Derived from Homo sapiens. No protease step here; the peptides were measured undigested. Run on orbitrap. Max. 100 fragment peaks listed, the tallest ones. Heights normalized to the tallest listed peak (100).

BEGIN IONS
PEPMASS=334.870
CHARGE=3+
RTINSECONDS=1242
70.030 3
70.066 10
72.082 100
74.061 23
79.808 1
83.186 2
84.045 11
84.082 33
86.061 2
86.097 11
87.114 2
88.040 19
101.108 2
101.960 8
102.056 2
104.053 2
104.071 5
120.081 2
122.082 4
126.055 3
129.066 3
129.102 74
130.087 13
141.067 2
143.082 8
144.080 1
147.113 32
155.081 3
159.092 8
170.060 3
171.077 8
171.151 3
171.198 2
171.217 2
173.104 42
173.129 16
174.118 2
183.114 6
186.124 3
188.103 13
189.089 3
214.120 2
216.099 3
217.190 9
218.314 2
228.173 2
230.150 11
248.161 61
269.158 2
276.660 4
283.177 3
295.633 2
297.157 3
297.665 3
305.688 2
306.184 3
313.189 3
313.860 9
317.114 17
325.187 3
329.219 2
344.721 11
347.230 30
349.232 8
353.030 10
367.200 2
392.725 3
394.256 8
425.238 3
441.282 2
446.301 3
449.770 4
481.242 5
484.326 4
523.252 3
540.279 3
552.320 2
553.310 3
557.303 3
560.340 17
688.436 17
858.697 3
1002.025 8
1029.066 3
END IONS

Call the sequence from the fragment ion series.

The precursor m/z of 334.870 at charge 3+ translates to a neutral mass of 1001.588 Da.

y ions: C-terminus first, starting mass water plus a proton (19.018):
y1 147.113: +128.095 = K
y2 248.161: +101.048 = T
y3 347.230: +99.069 = V
y4 446.301: +99.071 = V
y5 560.340: +114.039 = N
y6 688.436: +128.096 = K
Last y ion to MH+: 314.16 = a gap consistent with K + W

b series (read from the N-terminus; start 1.007, a proton):
b2 216.099: +215.092 = a gap consistent with N + T, or Q + S
b? 557.303: +341.204 = an open gap

Given the precursor mass, the b ion at 216.099 and the y ion at 688.436 break bonds that are 99.07 apart: V

So far the sequence reads [215.092]VKNVVTK, with masses in place of the unread parts.

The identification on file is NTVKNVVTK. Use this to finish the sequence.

The gap of 215.092 is NT, calculated 215.091.
Total: 1001.587 Da calculated, 1001.588 Da from the precursor.

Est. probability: 99%
Labelled peaks: y(1) at 147.113, y(1) 2+ at 74.061, y(2) at 248.161, y(3) at 347.230, y(3) 2+ at 174.118, y(4) at 446.301, y(5) at 560.340, y(6) at 688.436, y(6) 2+ at 344.721, y(7) 2+ at 394.256, b(2) at 216.099, b(5) at 557.303, y(1)-H2O at 129.102, y(1)-NH3 at 130.087, y(2)-H2O at 230.150, y(3)-H2O at 329.219, b(3)-H2O at 297.157, b(5)-NH3 at 540.279, a(2) at 188.103, int. NV-CO at 186.124, int. NV at 214.120, int. VK at 228.173, int. NVV at 313.189, int. VKNV at 441.282, immonium V at 72.082, immonium K-NH3 at 84.082, immonium K at 101.108